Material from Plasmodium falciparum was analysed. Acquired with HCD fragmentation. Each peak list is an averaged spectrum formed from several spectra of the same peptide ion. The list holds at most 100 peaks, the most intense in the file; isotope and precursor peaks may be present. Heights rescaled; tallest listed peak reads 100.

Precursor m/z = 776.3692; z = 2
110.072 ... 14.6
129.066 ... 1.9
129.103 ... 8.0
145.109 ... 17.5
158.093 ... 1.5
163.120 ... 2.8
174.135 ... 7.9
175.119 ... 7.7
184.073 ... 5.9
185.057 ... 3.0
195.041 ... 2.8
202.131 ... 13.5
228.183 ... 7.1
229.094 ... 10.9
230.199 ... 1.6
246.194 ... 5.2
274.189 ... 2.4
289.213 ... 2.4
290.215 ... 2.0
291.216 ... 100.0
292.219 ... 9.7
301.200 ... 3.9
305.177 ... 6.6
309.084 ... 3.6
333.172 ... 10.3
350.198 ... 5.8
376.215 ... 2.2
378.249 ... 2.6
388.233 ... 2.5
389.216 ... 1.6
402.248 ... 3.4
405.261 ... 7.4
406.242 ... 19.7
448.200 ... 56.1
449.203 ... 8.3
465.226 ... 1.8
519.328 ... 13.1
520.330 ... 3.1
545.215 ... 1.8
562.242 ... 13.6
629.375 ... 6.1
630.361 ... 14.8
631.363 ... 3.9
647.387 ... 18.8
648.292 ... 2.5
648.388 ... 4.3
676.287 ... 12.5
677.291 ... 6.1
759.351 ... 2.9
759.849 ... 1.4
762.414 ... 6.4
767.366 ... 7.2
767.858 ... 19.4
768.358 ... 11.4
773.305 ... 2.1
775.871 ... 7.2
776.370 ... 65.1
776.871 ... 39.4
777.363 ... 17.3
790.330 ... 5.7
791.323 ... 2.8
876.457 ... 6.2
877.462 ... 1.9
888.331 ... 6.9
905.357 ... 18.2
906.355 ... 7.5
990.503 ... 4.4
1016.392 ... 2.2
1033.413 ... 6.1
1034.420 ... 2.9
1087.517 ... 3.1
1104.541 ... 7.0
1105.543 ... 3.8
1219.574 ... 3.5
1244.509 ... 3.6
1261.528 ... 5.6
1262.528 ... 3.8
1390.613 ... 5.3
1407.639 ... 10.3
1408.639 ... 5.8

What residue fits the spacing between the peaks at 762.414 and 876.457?
The gap is 114.043, which matches asparagine (N), residue mass 114.043.

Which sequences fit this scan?
#1 [+144.1021]-GMDNNNDQLDK[+144.1021] (prob. 99%)

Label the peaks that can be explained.
291.216 y1 +K[+144.1021], 406.242 y2 +D, 519.328 y3 +L, 647.387 y4 +Q, 762.414 y5 +D, 876.457 y6 +N, 990.503 y7 +N, 1104.541 y8 +N, 1219.574 y9 +D, 202.131 b1 +[+144.1021]-G, 333.172 b2 +M, 448.200 b3 +D, 562.242 b4 +N, 676.287 b5 +N, 790.330 b6 +N, 905.357 b7 +D, 1033.413 b8 +Q, 1261.528 b10 +LD, 274.189 y1-NH3, 388.233 y2-H2O, 389.216 y2-NH3, 629.375 y4-H2O, 630.361 y4-NH3, 1087.517 y8-NH3, 545.215 b4-NH3, 773.305 b6-NH3, 888.331 b7-NH3, 1016.392 b8-NH3, 1244.509 b10-NH3, 174.135 a1, 305.177 a2, 648.292 a5, 767.366 precursor-H2O^2, 767.858 precursor-NH3^2, 776.370 precursor^2, 229.094 NN internal, 145.109 intact tag, 292.219 y1 M+1, 449.203 b3 M+1, 520.330 y3 M+1, 631.363 y4-NH3 M+1, 648.388 y4 M+1, 677.291 b5 M+1, 768.358 precursor-NH3^2 M+1, 776.871 precursor^2 M+1, 777.363 precursor^2 M+2, 791.323 b6 M+1, 877.462 y6 M+1, 906.355 b7 M+1, 1034.420 b8 M+1, 1105.543 y8 M+1, 1262.528 b10 M+1

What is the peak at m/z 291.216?
At m/z 291.216: y1, corresponding to the last residue (K), charge 1+.